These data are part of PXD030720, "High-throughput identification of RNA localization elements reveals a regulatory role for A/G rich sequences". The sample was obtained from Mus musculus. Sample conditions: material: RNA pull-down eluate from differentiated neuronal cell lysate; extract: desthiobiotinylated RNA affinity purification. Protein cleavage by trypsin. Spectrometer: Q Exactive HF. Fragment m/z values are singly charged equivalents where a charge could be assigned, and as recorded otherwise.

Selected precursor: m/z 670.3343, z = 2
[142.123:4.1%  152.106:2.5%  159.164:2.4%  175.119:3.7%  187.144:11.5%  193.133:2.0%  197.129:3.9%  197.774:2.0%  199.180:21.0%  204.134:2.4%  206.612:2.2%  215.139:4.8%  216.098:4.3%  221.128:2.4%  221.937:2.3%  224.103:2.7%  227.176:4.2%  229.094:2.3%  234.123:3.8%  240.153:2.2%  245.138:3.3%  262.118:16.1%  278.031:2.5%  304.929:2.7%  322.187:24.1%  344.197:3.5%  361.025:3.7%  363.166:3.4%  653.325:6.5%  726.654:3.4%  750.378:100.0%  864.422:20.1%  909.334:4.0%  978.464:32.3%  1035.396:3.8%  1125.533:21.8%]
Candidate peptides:
  LTFNNPTTEFR, very high
Chemical formula: C60H90N16O19
Intensity explained: 76%
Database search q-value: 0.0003
Species: Mus musculus
Neutral mass: 1338.654 Da
Annotation: 175.119 (y1); 187.144 (a2); 197.129 (b2-18); 215.139 (b2); 229.094 (internal NN); 234.123 (internal FN-28); 262.118 (internal FN); 322.187 (y2); 344.197 (b3-18); 363.166 (internal TFN); 653.325 (y5); 750.378 (y6); 864.422 (y7); 978.464 (y8); 1125.533 (y9)